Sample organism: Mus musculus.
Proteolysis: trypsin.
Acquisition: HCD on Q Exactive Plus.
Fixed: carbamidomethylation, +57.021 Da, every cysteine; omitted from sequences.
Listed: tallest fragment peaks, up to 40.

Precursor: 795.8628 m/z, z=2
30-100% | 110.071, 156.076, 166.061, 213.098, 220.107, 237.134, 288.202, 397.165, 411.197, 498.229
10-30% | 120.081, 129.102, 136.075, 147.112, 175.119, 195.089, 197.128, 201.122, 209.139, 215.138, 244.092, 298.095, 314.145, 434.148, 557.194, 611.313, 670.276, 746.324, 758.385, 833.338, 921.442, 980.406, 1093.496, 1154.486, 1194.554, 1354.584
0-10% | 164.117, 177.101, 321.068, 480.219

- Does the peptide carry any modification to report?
  No modifications to list.

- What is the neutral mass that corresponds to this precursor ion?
  1589.711 Da = 2 × (m/z − 1.00728).

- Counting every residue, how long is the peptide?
  Peptide length = 13 residues.

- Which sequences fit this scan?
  {"VHCCLYFISPTGH": 0.99}

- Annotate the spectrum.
  imm. H at 110.071; imm. F at 120.081; imm. Y at 136.075; y1 at 156.076; y2-H2O at 195.089; int IS at 201.122; a2 at 209.139; y2 at 213.098; b2 at 237.134; int HC at 298.095; y3 at 314.145; int CC at 321.068; b3 at 397.165; y4 at 411.197; int CCL at 434.148; y5-H2O at 480.219; y5 at 498.229; b4 at 557.194; y6 at 611.313; b5 at 670.276; y12^2+ at 746.324; y7 at 758.385; b6 at 833.338; y8 at 921.442; b7 at 980.406; b8 at 1093.496; y10 at 1194.554; y11 at 1354.584

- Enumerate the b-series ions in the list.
  b2, b3, b4, b5, b6, b7 and b8.

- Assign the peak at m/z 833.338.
  The peak at m/z 833.338 is b6: the first 6 residues (VHCCLY), charge 1+.

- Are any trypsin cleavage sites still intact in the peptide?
  No site was missed.